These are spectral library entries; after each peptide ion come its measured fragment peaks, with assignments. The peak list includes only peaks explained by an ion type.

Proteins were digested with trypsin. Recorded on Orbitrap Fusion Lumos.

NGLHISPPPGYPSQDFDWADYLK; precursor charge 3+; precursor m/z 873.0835
1484.67|43 (y12); 1387.62|37 (y11); 1300.58|8 (y10); 1283.55|20 (y10-NH3); 1172.52|40 (y9);
1133.57|54 (b11); 1105.58|21 (a11); 1057.50|34 (y8); 970.51|64 (b10); 910.43|37 (y7);
816.44|26 (b8); 795.40|50 (y6); 719.38|48 (b7); 701.37|40 (b7-H2O); 690.27|22 (internal-PSQDFD);
641.80|7 (y10-H2O^2+); 622.33|94 (b6); 609.32|28 (y5); 604.31|50 (b6-H2O); 594.34|9 (a6);
575.24|5 (internal-PSQDF); 538.29|25 (y4); 535.30|44 (b5); 512.25|26 (internal-PPPGY); 507.31|13 (a5);
488.18|10 (internal-DWAD); 428.18|34 (internal-PSQD); 422.21|51 (b4); 415.20|11 (internal-PPGY); 405.19|6 (b4-NH3);
394.22|8 (a4); 373.15|10 (internal-DWA); 350.13|8 (internal-ADY); 349.19|10 (internal-PPPG); 338.18|6 (internal-HIS);
331.12|6 (internal-SQD); 313.15|12 (internal-PSQ); 295.14|19 (internal-PSQ-H2O); 260.20|17 (y2); 251.15|6 (internal-LH);
244.09|6 (internal-QD); 216.10|7 (internal-SQ); 185.09|13 (internal-SP); 159.09|11 (imm. W); 157.10|21 (internal-SP-CO);
155.08|7 (internal-PG); 147.11|21 (y1); 136.08|100 (imm. Y); 130.09|8 (y1-NH3); 129.10|8 (y1-H2O);
110.07|17 (imm. H); 101.07|6 (imm. Q)
Assignment confidence: 99%

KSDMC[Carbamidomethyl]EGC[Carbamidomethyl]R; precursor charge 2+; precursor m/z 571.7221
1014.34|100 (y8); 997.32|3 (y8-NH3); 996.33|5 (y8-H2O); 927.31|38 (y7); 812.28|36 (y6);
681.24|24 (y5); 562.72|4 (parent-H2O^2+); 521.21|5 (y4); 392.17|11 (y3); 375.14|2 (y3-NH3);
331.16|4 (b3); 318.12|2 (y2-NH3); 314.13|3 (b3-NH3); 313.15|2 (b3-H2O); 290.08|1 (internal-C[Carbamidomethyl]E);
216.13|3 (b2); 199.11|3 (b2-NH3); 198.12|3 (b2-H2O); 175.12|6 (y1); 158.09|2 (y1-NH3);
129.11|2 (imm. R); 101.11|3 (a1)
Assignment confidence: 99%

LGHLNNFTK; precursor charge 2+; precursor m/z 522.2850
930.48|70 (y8); 873.45|100 (y7); 855.44|9 (y7-H2O); 796.41|7 (b7); 736.40|61 (y6);
649.34|16 (b6); 623.31|30 (y5); 395.23|6 (y3); 308.17|40 (b3); 290.16|7 (b3-H2O);
248.16|18 (y2); 230.15|7 (y2-H2O); 147.11|25 (y1); 130.09|17 (y1-NH3); 129.10|21 (y1-H2O);
120.08|22 (imm. F); 110.07|39 (imm. H)
Assignment confidence: 99%

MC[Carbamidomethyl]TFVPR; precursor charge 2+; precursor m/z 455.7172
779.39|50 (y6); 761.38|2 (y6-H2O); 619.35|100 (y5); 518.31|41 (y4); 409.15|5 (internal-C[Carbamidomethyl]TF);
393.12|2 (b3); 391.14|3 (internal-C[Carbamidomethyl]TF-H2O); 381.19|2 (y6-H2O^2+); 375.11|3 (b3-H2O); 371.24|16 (y3);
354.21|2 (y3-NH3); 292.08|12 (b2); 272.17|28 (y2); 264.08|7 (a2); 262.09|3 (internal-C[Carbamidomethyl]T);
255.14|24 (y2-NH3); 249.12|5 (internal-TF); 244.07|2 (internal-C[Carbamidomethyl]T-H2O); 234.09|3 (internal-C[Carbamidomethyl]T-CO); 231.11|2 (internal-TF-H2O);
221.13|3 (internal-TF-CO); 175.12|13 (y1); 158.09|2 (y1-NH3); 133.04|10 (imm. C(cam)); 120.08|5 (imm. F);
104.05|39 (imm. M)
Assignment confidence: 99%

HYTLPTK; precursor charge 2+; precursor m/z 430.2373
612.31|14 (b5); 584.32|26 (a5); 515.26|44 (b4); 497.25|28 (b4-H2O); 487.27|15 (a4);
402.18|100 (b3); 384.17|18 (b3-H2O); 378.20|12 (internal-YTL); 301.13|90 (b2); 273.13|47 (a2);
248.16|84 (y2); 230.15|26 (y2-H2O); 147.11|87 (y1); 136.08|26 (imm. Y); 130.09|75 (y1-NH3);
129.10|99 (y1-H2O); 110.07|99 (imm. H)
Assignment confidence: 95%